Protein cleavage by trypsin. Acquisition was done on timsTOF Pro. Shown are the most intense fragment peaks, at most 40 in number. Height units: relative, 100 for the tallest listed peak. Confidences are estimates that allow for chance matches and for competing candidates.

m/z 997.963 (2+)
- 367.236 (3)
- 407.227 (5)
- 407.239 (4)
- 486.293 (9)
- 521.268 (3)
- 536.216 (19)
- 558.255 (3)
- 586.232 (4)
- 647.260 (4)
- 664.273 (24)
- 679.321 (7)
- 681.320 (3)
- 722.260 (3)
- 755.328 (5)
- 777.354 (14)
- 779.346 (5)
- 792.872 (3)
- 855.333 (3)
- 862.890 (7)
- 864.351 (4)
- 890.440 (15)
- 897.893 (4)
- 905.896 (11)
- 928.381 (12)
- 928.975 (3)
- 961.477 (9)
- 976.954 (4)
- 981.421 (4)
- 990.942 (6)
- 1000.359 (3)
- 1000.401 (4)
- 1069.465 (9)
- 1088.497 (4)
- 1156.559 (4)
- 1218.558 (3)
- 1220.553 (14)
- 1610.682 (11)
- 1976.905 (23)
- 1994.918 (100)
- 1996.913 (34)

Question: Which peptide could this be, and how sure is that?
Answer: {"AISITC[Carbamidomethyl]EGSDALLQC[Carbamidomethyl]DGGK": 0.99}

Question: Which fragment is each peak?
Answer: 1994.918 [p] | 664.273 [y6] | 536.216 [y5] | 890.440 [y8] | 777.354 [y7] | 1220.553 [y12] | 1610.682 [y15] | 905.896 [y17^2+] | 486.293 [b5] | 961.477 [y9] | 755.328 [y14^2+] | 1218.558 [b12] | 367.236 [b4-H2O]

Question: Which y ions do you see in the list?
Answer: y5, y6, y7, y8, y9, y12, y14, y15 and y17.

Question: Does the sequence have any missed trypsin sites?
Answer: Missed cleavages: none.